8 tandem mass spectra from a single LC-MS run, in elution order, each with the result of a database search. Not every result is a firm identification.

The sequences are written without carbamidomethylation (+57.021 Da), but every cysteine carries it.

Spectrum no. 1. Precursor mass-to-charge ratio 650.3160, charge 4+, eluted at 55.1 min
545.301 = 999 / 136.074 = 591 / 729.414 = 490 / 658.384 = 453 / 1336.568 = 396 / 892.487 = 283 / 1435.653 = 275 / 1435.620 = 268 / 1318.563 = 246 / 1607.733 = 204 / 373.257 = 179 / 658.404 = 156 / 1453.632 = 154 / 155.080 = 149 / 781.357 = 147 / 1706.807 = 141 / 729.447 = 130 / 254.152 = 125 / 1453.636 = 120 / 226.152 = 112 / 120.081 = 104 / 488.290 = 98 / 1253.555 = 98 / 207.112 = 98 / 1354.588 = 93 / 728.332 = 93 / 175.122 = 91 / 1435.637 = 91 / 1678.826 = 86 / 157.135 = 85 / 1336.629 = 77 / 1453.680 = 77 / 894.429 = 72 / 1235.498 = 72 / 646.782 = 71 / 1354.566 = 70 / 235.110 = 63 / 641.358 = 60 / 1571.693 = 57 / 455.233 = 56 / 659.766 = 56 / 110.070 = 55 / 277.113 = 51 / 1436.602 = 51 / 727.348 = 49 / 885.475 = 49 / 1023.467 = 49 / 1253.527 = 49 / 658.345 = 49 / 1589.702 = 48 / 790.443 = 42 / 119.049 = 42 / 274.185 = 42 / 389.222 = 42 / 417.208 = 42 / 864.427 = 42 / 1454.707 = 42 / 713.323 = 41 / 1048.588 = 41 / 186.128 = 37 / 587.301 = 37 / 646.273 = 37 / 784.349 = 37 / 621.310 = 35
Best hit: GFIHVDDHCATTVPGVYAIGDVVR
ID confidence: 99%
Error: -13.4 ppm; Matched intensity: 59%; Residues the ladder does not order: G1-H4, V5-D7, H8-T11
Labelled peaks: 175.122 y1, 274.185 y2, 373.257 y3, 488.290 y4, 545.301 y5, 658.384 y6, 729.414 y7, 892.487 y8, 1048.588 y10, 455.233 b4, 784.349 b7, 1253.527 b11, 1354.588 b12, 1453.636 b13, 1607.733 b15, 1706.807 b16, 641.358 y6-NH3, 1336.568 b12-H2O, 1435.637 b13-H2O, 1589.702 b15-H2O, 155.080 internal PG, 417.208 internal PGVY, 110.070 immonium H, 120.081 immonium F, 136.074 immonium Y

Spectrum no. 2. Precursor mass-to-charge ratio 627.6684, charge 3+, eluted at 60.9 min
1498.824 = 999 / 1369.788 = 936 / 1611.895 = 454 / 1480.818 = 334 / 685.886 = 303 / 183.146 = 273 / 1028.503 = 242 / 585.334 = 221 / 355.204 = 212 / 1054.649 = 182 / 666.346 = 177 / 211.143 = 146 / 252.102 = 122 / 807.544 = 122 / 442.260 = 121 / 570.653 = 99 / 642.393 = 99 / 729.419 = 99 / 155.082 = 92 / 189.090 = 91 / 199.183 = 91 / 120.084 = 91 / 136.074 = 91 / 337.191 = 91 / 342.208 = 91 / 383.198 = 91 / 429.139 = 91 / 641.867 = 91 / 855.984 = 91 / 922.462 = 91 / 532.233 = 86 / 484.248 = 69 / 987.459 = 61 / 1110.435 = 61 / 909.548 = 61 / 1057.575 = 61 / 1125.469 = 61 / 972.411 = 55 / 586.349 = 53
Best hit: DGPIESLDETILRPVAR
ID confidence: 90%
Error: -9.0 ppm; Matched intensity: 54%; Residues the ladder does not order: D1-P3, E9-R17
Labelled peaks: 1054.649 y9, 585.334 y10++, 641.867 y11++, 1369.788 y12, 1498.824 y13, 1611.895 y14, 383.198 b4, 1480.818 y13-H2O, 252.102 b3-H2O, 155.082 internal GP, 211.143 internal PI

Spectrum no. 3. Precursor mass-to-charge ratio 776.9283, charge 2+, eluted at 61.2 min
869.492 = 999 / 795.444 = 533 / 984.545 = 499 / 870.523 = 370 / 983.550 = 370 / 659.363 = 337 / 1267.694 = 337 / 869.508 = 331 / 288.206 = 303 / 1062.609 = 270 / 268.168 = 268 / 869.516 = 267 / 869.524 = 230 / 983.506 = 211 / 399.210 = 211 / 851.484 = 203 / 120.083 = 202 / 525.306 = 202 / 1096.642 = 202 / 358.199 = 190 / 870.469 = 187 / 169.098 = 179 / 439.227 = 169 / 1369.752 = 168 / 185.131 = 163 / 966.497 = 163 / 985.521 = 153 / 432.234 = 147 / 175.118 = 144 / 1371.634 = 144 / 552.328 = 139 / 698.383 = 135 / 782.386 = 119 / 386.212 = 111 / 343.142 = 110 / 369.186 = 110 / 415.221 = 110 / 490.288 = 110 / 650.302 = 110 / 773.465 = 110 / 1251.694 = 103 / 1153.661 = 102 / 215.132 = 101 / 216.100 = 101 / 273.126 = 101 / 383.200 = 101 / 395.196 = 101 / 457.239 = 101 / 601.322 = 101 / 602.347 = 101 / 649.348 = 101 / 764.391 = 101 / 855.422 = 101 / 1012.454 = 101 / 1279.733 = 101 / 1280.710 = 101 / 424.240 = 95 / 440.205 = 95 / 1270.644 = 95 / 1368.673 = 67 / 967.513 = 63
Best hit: ALTNGLNPLGGIWAR
ID confidence: 99%
Error: -6.5 ppm; Matched intensity: 33%; Residues the ladder does not order: A1-L2, P8-L9, G11-I12, W13-A14
Labelled peaks: 175.118 y1, 432.234 y3, 602.347 y5, 659.363 y6, 869.492 y8, 983.550 y9, 1096.642 y10, 1153.661 y11, 1267.694 y12, 185.131 b2, 457.239 b5, 966.497 y9-NH3, 268.168 b3-H2O, 439.227 b5-H2O, 764.391 b8-NH3

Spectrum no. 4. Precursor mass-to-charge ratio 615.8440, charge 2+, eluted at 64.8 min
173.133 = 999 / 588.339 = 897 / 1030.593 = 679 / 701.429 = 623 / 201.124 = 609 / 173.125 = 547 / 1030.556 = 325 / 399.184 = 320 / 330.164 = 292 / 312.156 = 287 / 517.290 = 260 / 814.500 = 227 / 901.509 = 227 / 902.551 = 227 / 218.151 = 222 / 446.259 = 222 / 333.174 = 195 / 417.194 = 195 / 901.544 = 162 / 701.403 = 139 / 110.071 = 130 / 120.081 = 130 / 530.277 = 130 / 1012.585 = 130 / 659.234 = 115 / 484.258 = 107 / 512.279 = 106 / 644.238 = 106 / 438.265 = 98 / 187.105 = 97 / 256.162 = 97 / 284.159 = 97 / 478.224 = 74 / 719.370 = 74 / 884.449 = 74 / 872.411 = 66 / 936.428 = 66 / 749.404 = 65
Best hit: SIESIIAAIDAK
ID confidence: 99%
Error: -10.8 ppm; Matched intensity: 66%; Residues the ladder does not order: S1-I2, A11-K12
Labelled peaks: 218.151 y2, 333.174 y3, 446.259 y4, 517.290 y5, 588.339 y6, 701.429 y7, 814.500 y8, 901.544 y9, 1030.593 y10, 201.124 b2, 330.164 b3, 417.194 b4, 530.277 b5, 1012.585 y10-H2O, 312.156 b3-H2O, 399.184 b4-H2O, 512.279 b5-H2O, 173.125 a2, 256.162 internal IAA

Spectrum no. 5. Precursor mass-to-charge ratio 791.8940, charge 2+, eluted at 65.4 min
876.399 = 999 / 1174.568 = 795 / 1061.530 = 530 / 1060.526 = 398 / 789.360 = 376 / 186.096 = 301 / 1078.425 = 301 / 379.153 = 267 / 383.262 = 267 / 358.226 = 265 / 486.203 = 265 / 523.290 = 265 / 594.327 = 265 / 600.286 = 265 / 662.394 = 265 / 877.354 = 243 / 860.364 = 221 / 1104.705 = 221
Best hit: [Gln->pyro-Glu]-QALINAISQDFSHR
ID confidence: 90%
Error: -10.4 ppm; Matched intensity: 48%; Residues the ladder does not order: Q1-I4, Q9-R14
Labelled peaks: 789.360 y6, 876.399 y7, 1060.526 y9, 1174.568 y10, 523.290 b5, 594.327 b6

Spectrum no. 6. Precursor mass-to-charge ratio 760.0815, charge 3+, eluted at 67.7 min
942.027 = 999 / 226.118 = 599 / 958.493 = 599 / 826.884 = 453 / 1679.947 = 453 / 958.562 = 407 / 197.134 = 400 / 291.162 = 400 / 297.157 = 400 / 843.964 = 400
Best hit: AGPAVPVNFLRPIIQADLDSGK
ID confidence: 60%
Labelled peaks: 291.162 y3, 843.964 y15++, 942.027 y17++, 226.118 b3, 297.157 b4

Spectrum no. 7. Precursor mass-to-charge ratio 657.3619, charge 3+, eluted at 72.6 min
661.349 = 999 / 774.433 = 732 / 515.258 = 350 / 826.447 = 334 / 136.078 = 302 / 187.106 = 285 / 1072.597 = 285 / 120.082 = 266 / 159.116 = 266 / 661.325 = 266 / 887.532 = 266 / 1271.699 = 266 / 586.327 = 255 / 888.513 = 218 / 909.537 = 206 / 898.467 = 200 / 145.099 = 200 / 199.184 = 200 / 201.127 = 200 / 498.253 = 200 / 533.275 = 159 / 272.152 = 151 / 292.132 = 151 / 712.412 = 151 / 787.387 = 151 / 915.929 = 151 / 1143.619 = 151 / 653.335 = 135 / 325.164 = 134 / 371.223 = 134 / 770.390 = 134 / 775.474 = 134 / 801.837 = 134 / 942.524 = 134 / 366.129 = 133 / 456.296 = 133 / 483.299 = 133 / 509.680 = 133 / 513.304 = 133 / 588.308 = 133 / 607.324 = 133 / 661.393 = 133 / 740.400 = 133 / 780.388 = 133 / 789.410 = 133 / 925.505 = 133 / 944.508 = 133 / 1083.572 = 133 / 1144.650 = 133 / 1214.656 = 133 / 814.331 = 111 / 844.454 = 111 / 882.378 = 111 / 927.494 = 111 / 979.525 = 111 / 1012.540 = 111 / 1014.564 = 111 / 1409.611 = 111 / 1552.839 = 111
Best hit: SVVTGAAIGAAGGALLGALTGDK
ID confidence: 90%
Error: -10.4 ppm; Matched intensity: 32%; Residues the ladder does not order: S1-V2, V3-A7, G17-K23
Labelled peaks: 661.349 y7, 774.433 y8, 887.532 y9, 1072.597 y12, 1143.619 y13, 1214.656 y14, 1271.699 y15, 187.106 b2, 586.327 b7, 1012.540 b13, 1083.572 b14

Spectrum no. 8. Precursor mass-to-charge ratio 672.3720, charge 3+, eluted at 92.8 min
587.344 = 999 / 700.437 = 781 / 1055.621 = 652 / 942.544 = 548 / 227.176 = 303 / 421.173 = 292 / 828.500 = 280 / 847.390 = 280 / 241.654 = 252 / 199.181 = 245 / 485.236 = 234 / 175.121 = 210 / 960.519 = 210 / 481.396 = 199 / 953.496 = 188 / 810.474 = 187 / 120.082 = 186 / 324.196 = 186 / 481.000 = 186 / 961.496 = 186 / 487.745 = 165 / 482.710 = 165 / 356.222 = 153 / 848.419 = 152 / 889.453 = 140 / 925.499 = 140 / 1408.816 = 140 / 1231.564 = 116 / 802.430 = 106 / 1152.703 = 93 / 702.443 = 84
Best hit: LLAEYQEILNQIGELIR
ID confidence: 90%
Error: -7.8 ppm; Matched intensity: 62%; Residues the ladder does not order: A3-I8, G13-I16
Labelled peaks: 175.121 y1, 587.344 y5, 700.437 y6, 828.500 y7, 942.544 y8, 1055.621 y9, 227.176 b2, 960.519 b8, 810.474 y7-H2O, 925.499 y8-NH3, 199.181 a2, 356.222 internal EIL, 421.173 internal EYQ

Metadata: Proteolysis: trypsin. What were the spectra measured on? Orbitrap Fusion.